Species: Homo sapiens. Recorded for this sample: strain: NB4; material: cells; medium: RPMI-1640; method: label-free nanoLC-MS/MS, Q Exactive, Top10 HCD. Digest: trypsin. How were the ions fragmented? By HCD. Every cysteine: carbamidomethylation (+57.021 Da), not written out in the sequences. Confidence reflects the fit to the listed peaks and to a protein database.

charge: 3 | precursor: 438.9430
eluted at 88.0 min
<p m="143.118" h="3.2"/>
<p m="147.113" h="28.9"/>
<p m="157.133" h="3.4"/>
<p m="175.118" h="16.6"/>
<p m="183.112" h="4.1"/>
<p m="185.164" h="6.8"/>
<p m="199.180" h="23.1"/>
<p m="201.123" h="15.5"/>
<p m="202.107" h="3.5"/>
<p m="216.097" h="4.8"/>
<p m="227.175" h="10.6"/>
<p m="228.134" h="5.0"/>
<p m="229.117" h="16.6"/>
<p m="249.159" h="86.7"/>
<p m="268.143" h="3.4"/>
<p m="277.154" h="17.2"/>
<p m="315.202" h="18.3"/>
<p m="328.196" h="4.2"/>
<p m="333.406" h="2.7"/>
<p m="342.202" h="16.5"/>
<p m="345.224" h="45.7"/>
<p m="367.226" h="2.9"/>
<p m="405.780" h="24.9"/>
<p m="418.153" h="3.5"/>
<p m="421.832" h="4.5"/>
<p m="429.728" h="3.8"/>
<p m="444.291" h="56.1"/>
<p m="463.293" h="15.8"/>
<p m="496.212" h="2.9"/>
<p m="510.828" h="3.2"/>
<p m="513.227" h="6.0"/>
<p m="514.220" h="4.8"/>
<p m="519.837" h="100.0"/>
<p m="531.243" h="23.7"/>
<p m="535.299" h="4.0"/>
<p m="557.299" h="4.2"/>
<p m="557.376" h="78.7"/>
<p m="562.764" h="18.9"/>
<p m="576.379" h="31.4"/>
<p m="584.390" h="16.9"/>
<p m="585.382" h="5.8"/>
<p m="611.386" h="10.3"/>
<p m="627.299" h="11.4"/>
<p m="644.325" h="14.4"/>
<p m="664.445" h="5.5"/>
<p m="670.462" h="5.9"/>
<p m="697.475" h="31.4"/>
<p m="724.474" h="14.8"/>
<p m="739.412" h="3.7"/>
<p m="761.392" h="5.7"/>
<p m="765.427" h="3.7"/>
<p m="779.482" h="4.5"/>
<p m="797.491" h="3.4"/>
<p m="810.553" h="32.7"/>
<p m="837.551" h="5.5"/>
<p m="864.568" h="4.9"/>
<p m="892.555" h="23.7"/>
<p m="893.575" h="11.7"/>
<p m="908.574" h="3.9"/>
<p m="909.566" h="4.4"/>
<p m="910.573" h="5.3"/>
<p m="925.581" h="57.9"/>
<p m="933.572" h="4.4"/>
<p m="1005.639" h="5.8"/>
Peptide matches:
1. YLLDLLRLPAK, probability 99%
Formula: C63H107N15O15 | Calculated mass: 1313.8071 Da | Error: +0.0 ppm | Matched intensity: 53% | Bond coverage: 8 of 10 | Protein: Transmembrane protein 164 (TMEM164, Q5U3C3) | Precursor neutral mass: 1313.807 Da
Assignments: y1 (147.11), internal LL-CO (199.18), y2-NH3 (201.12), internal LL (227.18), internal LD (229.12), a2 (249.16), b2 (277.15), y3 (315.20), internal LLD (342.20), y7 2+ (405.78), y8 2+ (463.29), y9-H2O 2+ (510.83), y9 2+ (519.84), y10 2+ (576.38), y5 (584.39), y6 (697.48), y7 (810.55), y8 (925.58)